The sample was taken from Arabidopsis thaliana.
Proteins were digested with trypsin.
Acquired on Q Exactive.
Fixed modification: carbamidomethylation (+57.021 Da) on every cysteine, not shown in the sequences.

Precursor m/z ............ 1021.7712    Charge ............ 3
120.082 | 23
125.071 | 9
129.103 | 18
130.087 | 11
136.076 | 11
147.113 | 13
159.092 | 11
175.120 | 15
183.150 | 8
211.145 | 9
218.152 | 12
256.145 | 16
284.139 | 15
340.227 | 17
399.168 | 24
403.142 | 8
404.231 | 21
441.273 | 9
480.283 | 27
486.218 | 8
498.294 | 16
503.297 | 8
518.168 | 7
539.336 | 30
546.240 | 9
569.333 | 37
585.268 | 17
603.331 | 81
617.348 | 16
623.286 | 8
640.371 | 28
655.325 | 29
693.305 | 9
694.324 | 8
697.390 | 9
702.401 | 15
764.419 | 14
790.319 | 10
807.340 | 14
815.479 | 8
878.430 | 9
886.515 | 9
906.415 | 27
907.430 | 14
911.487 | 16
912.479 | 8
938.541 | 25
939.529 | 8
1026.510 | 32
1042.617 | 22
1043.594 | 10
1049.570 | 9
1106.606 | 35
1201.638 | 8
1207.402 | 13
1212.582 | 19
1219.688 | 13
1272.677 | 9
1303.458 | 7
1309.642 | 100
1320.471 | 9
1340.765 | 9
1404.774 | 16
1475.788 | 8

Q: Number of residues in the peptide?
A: Its length is 29 residues.

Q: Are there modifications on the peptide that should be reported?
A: Yes. Modification(s): oxidation on M16.

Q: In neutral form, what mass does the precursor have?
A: By the relation M = (m/z − 1.00728) × 3, M is 3062.292 Da.

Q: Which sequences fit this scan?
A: GGCGADNDSGDGSGLM[+15.9949]SSIPWDFFNVWAK - 99%

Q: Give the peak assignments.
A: 1309.642 [y10], 1026.510 [y8], 655.325 [y10^2], 399.168 [internal-PWD], 120.082 [Imm-F], 404.231 [y3], 1212.582 [y9], 129.103 [y1-H2O], 617.348 [y5], 911.487 [y7], 764.419 [y6], 147.113 [y1], 1207.402 [b14], 218.152 [y2], 159.092 [Imm-W], 130.087 [y1-NH3], 1320.471 [b15], 546.240 [internal-PWDF], 693.305 [internal-PWDFF], 403.142 [b5], 503.297 [y4], 1303.458 [b15-NH3], 518.168 [b6]

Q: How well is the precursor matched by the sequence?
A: Error +3.5 ppm vs. calculated m/z 1021.7676.